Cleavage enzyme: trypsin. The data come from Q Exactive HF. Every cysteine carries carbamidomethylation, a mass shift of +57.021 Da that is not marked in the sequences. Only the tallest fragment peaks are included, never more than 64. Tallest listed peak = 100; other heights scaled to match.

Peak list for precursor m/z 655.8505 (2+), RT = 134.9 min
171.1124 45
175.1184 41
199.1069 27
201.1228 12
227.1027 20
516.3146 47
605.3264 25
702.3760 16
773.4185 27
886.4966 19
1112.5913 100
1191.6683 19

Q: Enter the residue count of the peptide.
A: 12 residues in total.

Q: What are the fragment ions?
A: 175.12 [y1] | 516.31 [y4] | 702.38 [y6] | 773.42 [y7] | 886.50 [y8] | 1112.59 [y10] | 605.33 [y11++] | 199.11 [b2] | 171.11 [a2] | 227.10 [int. PE]

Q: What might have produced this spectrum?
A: TPPELAADIIDR
Chance of being right: 99%

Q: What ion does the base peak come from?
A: m/z 1112.5913, ion y10, the last 10 residues (PELAADIIDR), charge 1+.